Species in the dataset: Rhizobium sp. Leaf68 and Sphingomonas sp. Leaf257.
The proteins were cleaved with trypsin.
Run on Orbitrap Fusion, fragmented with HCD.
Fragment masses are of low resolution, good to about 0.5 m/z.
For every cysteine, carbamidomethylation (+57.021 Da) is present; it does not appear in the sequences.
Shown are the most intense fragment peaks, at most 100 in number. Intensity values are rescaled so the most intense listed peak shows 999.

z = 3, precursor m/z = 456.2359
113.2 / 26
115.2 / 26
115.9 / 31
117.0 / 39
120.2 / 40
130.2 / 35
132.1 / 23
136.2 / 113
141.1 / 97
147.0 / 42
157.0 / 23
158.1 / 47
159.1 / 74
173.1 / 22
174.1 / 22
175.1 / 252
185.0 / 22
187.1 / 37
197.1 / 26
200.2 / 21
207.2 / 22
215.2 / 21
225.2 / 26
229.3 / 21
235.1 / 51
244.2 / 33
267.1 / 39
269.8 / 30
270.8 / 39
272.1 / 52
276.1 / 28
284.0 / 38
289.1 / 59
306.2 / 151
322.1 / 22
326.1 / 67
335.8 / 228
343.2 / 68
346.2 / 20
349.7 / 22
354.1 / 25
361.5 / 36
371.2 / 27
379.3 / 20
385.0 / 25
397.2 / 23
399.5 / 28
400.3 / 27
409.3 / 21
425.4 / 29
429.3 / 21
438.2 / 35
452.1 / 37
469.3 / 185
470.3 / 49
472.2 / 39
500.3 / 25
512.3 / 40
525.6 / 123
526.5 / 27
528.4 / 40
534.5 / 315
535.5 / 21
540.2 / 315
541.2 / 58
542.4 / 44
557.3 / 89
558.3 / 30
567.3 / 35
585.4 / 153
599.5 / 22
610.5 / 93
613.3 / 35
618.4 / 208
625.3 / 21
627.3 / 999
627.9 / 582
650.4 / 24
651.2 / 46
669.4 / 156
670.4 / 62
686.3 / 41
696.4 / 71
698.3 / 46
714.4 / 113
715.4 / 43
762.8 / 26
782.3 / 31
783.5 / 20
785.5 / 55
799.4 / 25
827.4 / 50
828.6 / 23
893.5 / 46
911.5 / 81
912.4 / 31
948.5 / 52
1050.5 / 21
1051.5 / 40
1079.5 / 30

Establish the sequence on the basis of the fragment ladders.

Precursor m/z 456.2359 at 3+ works out to 1365.686 Da neutral mass.

Take water plus a proton (19.018) as the start and read the y series from the C-terminus:
y1 175.1: +156.1 = R
y2 306.2: +131.1 = M
y3 469.3: +163.1 = Y
y4 540.2: +70.9 = A
y5 669.4: +129.2 = E
y6 782.3: +112.9 = L/I
y7 911.5: +129.2 = E
Gap from the last y ion to MH+: 455.2 = a stretch that the mass alone does not identify

Take a proton (1.007) as the start and read the b series from the N-terminus:
b? 585.4: +584.4 = a stretch that the mass alone does not identify
b? 698.3: +112.9 = L/I
b? 827.4: +129.1 = E

So far the sequence reads {455.2}ELEAYMR, with masses in place of the unread parts. Any L could be I.

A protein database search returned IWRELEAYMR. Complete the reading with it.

- IWR: calculated 455.264, observed 455.2
Whole peptide: calculated 1365.686 Da, measured 1365.686.

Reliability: very high, 99%
Ions assigned:
- immonium Y, 136.2
- immonium W, 159.1
- y1, 175.1
- y2, 306.2
- y3, 469.3
- y3 iso1, 470.3
- y8-H2O^2, 525.6
- y8^2, 534.5
- y4, 540.2
- y4 iso1, 541.2
- a4, 557.3
- b4-H2O, 567.3
- b4, 585.4
- y9-H2O^2, 618.4
- y9^2, 627.3
- y5, 669.4
- y5 iso1, 670.4
- b5, 698.3
- y6, 782.3
- y6 iso1, 783.5
- b6, 827.4
- b6 iso1, 828.6
- y7, 911.5
- y7 iso1, 912.4